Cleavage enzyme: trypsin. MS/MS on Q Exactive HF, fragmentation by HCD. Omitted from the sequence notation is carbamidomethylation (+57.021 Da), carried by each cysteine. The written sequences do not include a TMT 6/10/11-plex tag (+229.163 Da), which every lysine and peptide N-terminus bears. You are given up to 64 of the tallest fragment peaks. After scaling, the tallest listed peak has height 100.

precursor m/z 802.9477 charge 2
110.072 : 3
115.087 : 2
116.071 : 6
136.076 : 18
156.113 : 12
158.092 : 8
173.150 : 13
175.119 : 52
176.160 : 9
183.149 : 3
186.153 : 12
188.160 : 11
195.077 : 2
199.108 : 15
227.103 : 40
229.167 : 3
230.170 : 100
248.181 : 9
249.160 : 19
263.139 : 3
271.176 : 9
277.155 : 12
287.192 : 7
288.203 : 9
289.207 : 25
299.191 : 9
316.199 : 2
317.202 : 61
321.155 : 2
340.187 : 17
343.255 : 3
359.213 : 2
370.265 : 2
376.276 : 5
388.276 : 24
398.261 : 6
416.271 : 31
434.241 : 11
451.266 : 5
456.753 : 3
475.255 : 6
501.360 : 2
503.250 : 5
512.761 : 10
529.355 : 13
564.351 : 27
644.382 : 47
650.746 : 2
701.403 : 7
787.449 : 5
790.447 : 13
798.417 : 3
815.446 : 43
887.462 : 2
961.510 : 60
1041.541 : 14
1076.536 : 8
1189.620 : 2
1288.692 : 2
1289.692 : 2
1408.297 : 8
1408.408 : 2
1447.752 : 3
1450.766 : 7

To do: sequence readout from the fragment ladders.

The 2+ precursor at m/z 802.9477 corresponds to a neutral mass of 1603.881 Da.

We read the y series from the C-terminus, starting from water plus a proton (19.018):
y1 175.119: +156.101 = R
y2 288.203: +113.084 = L/I
y3 451.266: +163.063 = Y
y4 564.351: +113.085 = L/I
y6 790.447: +226.096 = a gap consistent with E + P
y8 961.510: +171.063 = a gap consistent with G + N
y9 1076.536: +115.026 = D
y10 1189.620: +113.084 = L/I
y11 1288.692: +99.072 = V
MH+ - last y ion: 316.20 = S with the terminal +229.16

Series: b; read from: N-terminus; start: a proton (1.007):
b1 317.202: +316.195 = S with the terminal +229.16
b2 416.271: +99.069 = V
b3 529.355: +113.084 = L/I
b4 644.382: +115.027 = D
b5 701.403: +57.021 = G
b6 815.446: +114.043 = N
b8 1041.541: +226.095 = a gap consistent with E + P

So far the sequence reads SVLDGN{226.095}LYLR, with masses in place of the unread parts. L = Leu or Ile.

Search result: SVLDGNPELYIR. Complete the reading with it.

226.095 Da is PE, whose residues add up to 226.095.
Peptide mass: 1603.877 Da (calculated).

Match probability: 0.99
Peak assignments: 230.170 [intact tag], 317.202 [b1], 961.510 [y8], 175.119 [y1], 644.382 [b4], 815.446 [b6], 227.103 [internal PE], 416.271 [b2], 564.351 [y4], 289.207 [a1], 388.276 [a2], 249.160 [internal LY-CO], 136.076 [imm(Y)], 340.187 [internal PEL], 199.108 [internal PE-CO], 1041.541 [b8], 790.447 [y6], 529.355 [b3], 277.155 [internal LY], 434.241 [y3-NH3], 271.176 [y2-NH3], 288.203 [y2], 158.092 [y1-NH3], 1076.536 [y9], 701.403 [b5], 398.261 [b2-H2O], 451.266 [y3], 787.449 [a6], 503.250 [internal PELY], 798.417 [b6-NH3], 1189.620 [y10], 501.360 [a3], 887.462 [y7-NH3], 1289.692 [y11 isotope], 1288.692 [y11]